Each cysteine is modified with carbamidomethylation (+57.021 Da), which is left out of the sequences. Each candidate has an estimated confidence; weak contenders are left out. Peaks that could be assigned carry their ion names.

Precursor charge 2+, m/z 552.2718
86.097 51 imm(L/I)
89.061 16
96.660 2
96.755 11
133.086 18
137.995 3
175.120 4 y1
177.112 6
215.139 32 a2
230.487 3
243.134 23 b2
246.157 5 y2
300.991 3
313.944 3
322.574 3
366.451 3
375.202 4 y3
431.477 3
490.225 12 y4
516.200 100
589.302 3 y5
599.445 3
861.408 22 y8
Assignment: LEGTNVDEAR
Chance of being right: 99%
Alternative assignments: none
Modifications: none
Molecular formula: C44H74N14O19
Theoretical neutral mass: 1102.5255 Da
Precursor error: +3.2 ppm
Explained intensity: 47%
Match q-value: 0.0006
Protein match: Succinate--CoA ligase [GDP-forming] subunit beta, mitochondrial (TRIADDRAFT_55336, B3RUL6)

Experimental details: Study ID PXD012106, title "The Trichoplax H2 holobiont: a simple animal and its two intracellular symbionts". Material from Trichoplax sp. H2 was analysed. Recorded for this sample: material: whole animals. Protease used: trypsin. Fragmentation: HCD; instrument: Q Exactive.